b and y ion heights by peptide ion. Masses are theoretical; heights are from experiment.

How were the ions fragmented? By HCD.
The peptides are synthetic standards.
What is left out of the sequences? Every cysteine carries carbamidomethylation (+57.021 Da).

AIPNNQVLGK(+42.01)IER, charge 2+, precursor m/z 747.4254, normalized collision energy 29
<pre>
175.119 (3%) [y1]
185.128 (2%) [b2]
304.162 (2%) [y2]
417.246 (3%) [y3]
606.838 (2%) [y10++]
644.373 (16%) [y5]
655.365 (100%) [y11++]
711.907 (1%) [y12++]
757.457 (21%) [y6]
856.525 (11%) [y7]
984.584 (5%) [y8]
1098.627 (10%) [y9]
1212.670 (4%) [y10]
1309.722 (10%) [y11]
</pre>

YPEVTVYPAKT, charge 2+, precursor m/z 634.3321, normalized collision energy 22
<pre>
120.066 (10%) [y1]
248.160 (14%) [y2]
261.123 (10%) [b2]
416.250 (67%) [y4]
489.234 (10%) [b4]
504.274 (5%) [y9++]
552.800 (10%) [y10++]
579.314 (57%) [y5]
678.382 (24%) [y6]
779.430 (81%) [y7]
878.498 (48%) [y8]
1007.541 (100%) [y9]
</pre>

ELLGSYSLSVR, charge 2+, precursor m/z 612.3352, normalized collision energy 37
<pre>
175.119 (12%) [y1]
243.134 (26%) [b2]
274.187 (3%) [y2]
361.219 (9%) [y3]
474.303 (8%) [y4]
561.336 (30%) [y5]
724.399 (25%) [y6]
811.431 (26%) [y7]
868.452 (100%) [y8]
981.536 (49%) [y9]
</pre>

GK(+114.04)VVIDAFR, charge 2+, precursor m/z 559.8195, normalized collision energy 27
<pre>
175.119 (3%) [y1]
300.167 (29%) [b2]
322.187 (3%) [y2]
393.224 (10%) [y3]
399.235 (33%) [b3]
498.303 (14%) [b4]
508.251 (17%) [y4]
531.309 (12%) [y8++]
611.388 (7%) [b5]
621.336 (36%) [y5]
720.404 (78%) [y6]
726.414 (2%) [b6]
797.452 (1%) [b7]
819.472 (100%) [y7]
944.520 (1%) [b8]
</pre>

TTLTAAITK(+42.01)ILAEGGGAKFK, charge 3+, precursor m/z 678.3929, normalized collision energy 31
<pre>
147.113 (9%) [y1]
203.103 (45%) [b2]
294.181 (18%) [y2]
316.187 (3%) [b3]
417.234 (9%) [b4]
422.276 (8%) [y3]
432.732 (6%) [y9++]
489.274 (3%) [y10++]
550.335 (3%) [y5]
607.356 (11%) [y6]
630.869 (8%) [y12++]
664.378 (50%) [y7]
672.393 (9%) [b7]
681.393 (37%) [y13++]
737.935 (32%) [y14++]
773.440 (51%) [b8]
793.420 (42%) [y8]
808.972 (64%) [y16++]
859.496 (100%) [y17++]
864.457 (77%) [y9]
916.038 (72%) [y18++]
966.562 (7%) [y19++]
977.541 (81%) [y10]
1090.625 (51%) [y11]
1260.731 (19%) [y12]
1361.779 (45%) [y13]
1474.863 (10%) [y14]
1545.900 (2%) [y15]
</pre>

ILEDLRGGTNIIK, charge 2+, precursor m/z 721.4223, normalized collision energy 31
<pre>
147.113 (70%) [y1]
227.175 (30%) [b2]
260.197 (62%) [y2]
356.218 (4%) [b3]
373.281 (7%) [y3]
471.245 (9%) [b4]
478.264 (1%) [b9++]
486.303 (56%) [y9++]
487.324 (1%) [y4]
535.285 (50%) [b10++]
543.817 (13%) [y10++]
591.828 (25%) [b11++]
608.338 (10%) [y11++]
664.880 (19%) [y12++]
702.414 (8%) [y7]
740.430 (8%) [b6]
955.521 (8%) [b9]
971.600 (12%) [y9]
1069.564 (99%) [b10]
1086.627 (6%) [y10]
1182.648 (100%) [b11]
1215.669 (20%) [y11]
1295.732 (48%) [b12]
1328.753 (2%) [y12]
</pre>

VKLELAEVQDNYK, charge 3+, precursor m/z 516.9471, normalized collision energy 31
<pre>
147.113 (12%) [y1]
228.171 (8%) [b2]
292.194 (3%) [b5++]
310.176 (13%) [y2]
327.713 (3%) [b6++]
334.156 (9%) [y5++]
341.255 (4%) [b3]
383.690 (18%) [y6++]
392.234 (7%) [b7++]
424.219 (19%) [y3]
470.297 (10%) [b4]
539.246 (66%) [y4]
583.381 (23%) [b5]
654.419 (31%) [b6]
667.305 (100%) [y5]
725.383 (4%) [y12++]
766.373 (51%) [y6]
783.461 (63%) [b7]
882.529 (6%) [b8]
895.416 (23%) [y7]
966.453 (5%) [y8]
1079.537 (2%) [y9]
</pre>

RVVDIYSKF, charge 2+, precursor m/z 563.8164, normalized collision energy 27
<pre>
166.086 (12%) [y1]
294.181 (34%) [y2]
355.245 (4%) [b3]
373.713 (3%) [b6++]
381.213 (24%) [y3]
417.229 (5%) [b7++]
470.272 (46%) [b4]
481.277 (9%) [b8++]
544.277 (7%) [y4]
583.356 (47%) [b5]
657.361 (15%) [y5]
746.420 (90%) [b6]
772.388 (1%) [y6]
833.452 (100%) [b7]
961.547 (11%) [b8]
</pre>

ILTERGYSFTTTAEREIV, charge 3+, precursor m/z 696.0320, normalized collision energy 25
<pre>
118.086 (24%) [y1]
227.175 (29%) [b2]
231.170 (8%) [y2]
328.223 (3%) [b3]
409.224 (9%) [y7++]
459.748 (9%) [y8++]
460.745 (5%) [b8++]
510.272 (4%) [y9++]
516.314 (10%) [y4]
534.280 (6%) [b9++]
584.803 (19%) [b10++]
635.327 (4%) [b11++]
645.357 (50%) [y5]
670.388 (1%) [b6]
685.851 (2%) [b12++]
716.394 (62%) [y6]
817.441 (59%) [y7]
833.452 (9%) [b7]
863.942 (7%) [b15++]
879.936 (4%) [y15++]
918.489 (47%) [y8]
920.484 (22%) [b8]
928.463 (100%) [b16++]
930.460 (67%) [y16++]
985.005 (59%) [b17++]
987.002 (11%) [y17++]
1019.537 (18%) [y9]
1067.552 (25%) [b9]
1166.605 (2%) [y10]
1168.600 (14%) [b10]
1253.637 (1%) [y11]
1269.647 (5%) [b11]
1370.695 (1%) [b12]
</pre>

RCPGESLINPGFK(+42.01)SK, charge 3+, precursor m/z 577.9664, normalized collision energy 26
<pre>
147.113 (7%) [y1]
234.145 (2%) [y2]
317.139 (2%) [b2]
344.148 (6%) [b6++]
353.200 (42%) [y6++]
400.690 (19%) [b7++]
404.250 (7%) [y3]
410.222 (14%) [y7++]
457.232 (9%) [b8++]
466.764 (1%) [y8++]
514.253 (2%) [b9++]
551.319 (5%) [y4]
600.256 (9%) [b5]
608.340 (15%) [y5]
631.343 (2%) [y11++]
687.288 (34%) [b6]
705.393 (100%) [y6]
793.393 (4%) [b14++]
800.372 (97%) [b7]
819.436 (58%) [y7]
913.456 (26%) [b8]
932.520 (10%) [y8]
1027.499 (17%) [b9]
</pre>

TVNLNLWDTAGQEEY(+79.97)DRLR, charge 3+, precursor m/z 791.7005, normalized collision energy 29
<pre>
175.119 (5%) [y1]
201.123 (33%) [b2]
288.203 (1%) [y2]
315.166 (33%) [b3]
428.250 (6%) [b4]
444.304 (7%) [y3]
542.293 (4%) [b5]
623.267 (7%) [y9++]
655.377 (5%) [b6]
658.785 (5%) [y10++]
709.309 (24%) [y11++]
766.823 (33%) [y12++]
802.361 (4%) [y5]
859.862 (89%) [y13++]
916.404 (42%) [y14++]
931.403 (3%) [y6]
973.426 (81%) [y15++]
1029.968 (33%) [y16++]
1060.446 (4%) [y7]
1086.989 (100%) [y17++]
1245.526 (5%) [y9]
1316.563 (1%) [y10]
1417.611 (4%) [y11]
1532.638 (2%) [y12]
</pre>

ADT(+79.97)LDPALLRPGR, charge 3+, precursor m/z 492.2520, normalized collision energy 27
<pre>
175.119 (2%) [y1]
187.071 (10%) [b2]
329.193 (2%) [y3]
368.085 (6%) [b3]
391.753 (1%) [y7++]
440.280 (100%) [y8++]
497.793 (68%) [y9++]
554.335 (32%) [y10++]
596.196 (2%) [b5]
644.842 (3%) [y11++]
702.356 (1%) [y12++]
</pre>

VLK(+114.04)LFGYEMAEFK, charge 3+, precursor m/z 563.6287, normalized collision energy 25
<pre>
147.113 (43%) [y1]
213.160 (23%) [b2]
294.181 (18%) [y2]
313.154 (7%) [y5++]
377.676 (6%) [y6++]
423.224 (7%) [y3]
455.298 (7%) [b3]
459.207 (13%) [y7++]
494.261 (29%) [y4]
532.792 (9%) [b8++]
561.252 (7%) [y9++]
568.382 (8%) [b4]
617.794 (5%) [y10++]
625.301 (69%) [y5]
715.450 (10%) [b5]
738.863 (100%) [y11++]
754.344 (64%) [y6]
772.472 (27%) [b6]
795.405 (22%) [y12++]
917.407 (17%) [y7]
935.535 (12%) [b7]
974.429 (30%) [y8]
1064.578 (11%) [b8]
1121.497 (16%) [y9]
1234.581 (7%) [y10]
</pre>